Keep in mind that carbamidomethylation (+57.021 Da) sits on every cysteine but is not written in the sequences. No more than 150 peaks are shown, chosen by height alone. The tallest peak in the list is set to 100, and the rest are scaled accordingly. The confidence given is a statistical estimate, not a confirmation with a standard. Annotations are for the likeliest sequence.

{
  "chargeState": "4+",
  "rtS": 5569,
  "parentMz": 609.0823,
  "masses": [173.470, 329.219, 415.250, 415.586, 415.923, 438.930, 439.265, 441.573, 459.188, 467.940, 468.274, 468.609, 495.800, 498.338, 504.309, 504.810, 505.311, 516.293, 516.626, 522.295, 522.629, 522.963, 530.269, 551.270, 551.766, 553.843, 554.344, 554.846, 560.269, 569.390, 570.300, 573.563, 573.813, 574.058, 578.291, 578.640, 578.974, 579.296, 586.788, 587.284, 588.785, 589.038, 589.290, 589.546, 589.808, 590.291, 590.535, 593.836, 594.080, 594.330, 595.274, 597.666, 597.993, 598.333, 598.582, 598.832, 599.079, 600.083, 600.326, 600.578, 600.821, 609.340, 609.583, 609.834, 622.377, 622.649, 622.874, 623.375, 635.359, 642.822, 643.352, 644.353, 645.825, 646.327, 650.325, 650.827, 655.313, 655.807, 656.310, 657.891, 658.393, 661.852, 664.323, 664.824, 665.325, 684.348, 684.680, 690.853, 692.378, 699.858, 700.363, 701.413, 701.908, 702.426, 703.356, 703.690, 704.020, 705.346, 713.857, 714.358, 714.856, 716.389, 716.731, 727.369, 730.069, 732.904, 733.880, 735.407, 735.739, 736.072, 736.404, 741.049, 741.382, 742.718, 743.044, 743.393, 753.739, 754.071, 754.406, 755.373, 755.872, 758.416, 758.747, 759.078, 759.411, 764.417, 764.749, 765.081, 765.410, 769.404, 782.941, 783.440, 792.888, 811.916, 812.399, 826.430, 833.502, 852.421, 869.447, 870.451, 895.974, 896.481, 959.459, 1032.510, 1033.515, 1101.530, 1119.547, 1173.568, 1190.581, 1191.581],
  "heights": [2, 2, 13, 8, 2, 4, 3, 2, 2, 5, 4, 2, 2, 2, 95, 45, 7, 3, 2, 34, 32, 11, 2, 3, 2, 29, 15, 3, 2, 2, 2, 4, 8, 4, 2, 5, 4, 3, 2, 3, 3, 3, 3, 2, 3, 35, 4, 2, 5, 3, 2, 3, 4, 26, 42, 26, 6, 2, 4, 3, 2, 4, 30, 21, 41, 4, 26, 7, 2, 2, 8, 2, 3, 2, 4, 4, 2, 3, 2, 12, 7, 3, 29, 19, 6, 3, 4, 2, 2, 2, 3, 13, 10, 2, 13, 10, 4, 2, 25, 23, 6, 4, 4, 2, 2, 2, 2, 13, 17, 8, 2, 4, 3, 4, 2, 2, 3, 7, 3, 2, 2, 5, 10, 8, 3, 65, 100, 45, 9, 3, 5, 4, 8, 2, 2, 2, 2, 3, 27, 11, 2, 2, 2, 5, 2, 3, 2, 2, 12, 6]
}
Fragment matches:
  498.338 y4
  504.309 y10 2+
  553.843 y11 2+ +V
  622.377 y12 2+ +H
  415.250 y12 3+
  657.891 y13 2+ +A
  438.930 y13 3+
  701.413 y14 2+ +S
  467.940 y14 3+
  782.941 y15 2+ +Y
  522.295 y15 3+
  597.666 y17 3+ +PE
  635.359 y18 3+ +L
  735.407 y21 3+ +GSR
  764.417 y22 3+ +S
  573.563 y22 4+
  530.269 b5
  643.352 b6 +L
  869.447 b8 +PE
  1032.510 b9 +Y
  1119.547 b10 +S
  560.269 b10 2+
  1190.581 b11 +A
  664.323 b12 2+ +H
  713.857 b13 2+ +V
  753.739 b22 3+
  495.800 y10-NH3 2+
  852.421 b8-NH3
  1101.530 b10-H2O
  586.788 b11-H2O 2+
  587.284 b11-NH3 2+
  655.313 b12-H2O 2+
  655.807 b12-NH3 2+
  705.346 b13-NH3 2+
  415.586 y12 3+ isotope
  415.923 y12 3+ 2nd isotope
  439.265 y13 3+ isotope
  468.274 y14 3+ isotope
  468.609 y14 3+ 2nd isotope
  504.810 y10 2+ isotope
  505.311 y10 2+ 2nd isotope
  522.629 y15 3+ isotope
  522.963 y15 3+ 2nd isotope
  554.344 y11 2+ isotope
  554.846 y11 2+ 2nd isotope
  573.813 y22 4+ isotope
  574.058 y22 4+ 2nd isotope
  622.874 y12 2+ isotope
  623.375 y12 2+ 2nd isotope
  644.353 b6 isotope
  656.310 b12-NH3 2+ isotope
  658.393 y13 2+ isotope
  664.824 b12 2+ isotope
  665.325 b12 2+ 2nd isotope
  714.358 b13 2+ isotope
  714.856 b13 2+ 2nd isotope
  735.739 y21 3+ isotope
  736.072 y21 3+ 2nd isotope
  736.404 y21 3+ 3rd isotope
  754.071 b22 3+ isotope
  754.406 b22 3+ 2nd isotope
  764.749 y22 3+ isotope
  765.081 y22 3+ 2nd isotope
  765.410 y22 3+ 3rd isotope
  783.440 y15 2+ isotope
  870.451 b8 isotope
  1033.515 b9 isotope
  1191.581 b11 isotope
Match: [+43.0058]-VSGSRLPEYSAHVPAGGRAPLLR
Match confidence: speculative, 35%
Competing matches: none in contention

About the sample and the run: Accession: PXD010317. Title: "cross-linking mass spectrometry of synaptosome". In terms of species, the sample is from Mus musculus. Experimental condition: run type: fraction series; strain: C57BL/6; material: hippocampus; extract: synaptosome fraction; treatment: DSSO cross-linking; fraction: SCX fraction 18. The digesting enzyme was trypsin. Fragmentation by CID; spectra measured on LTQ Orbitrap Elite.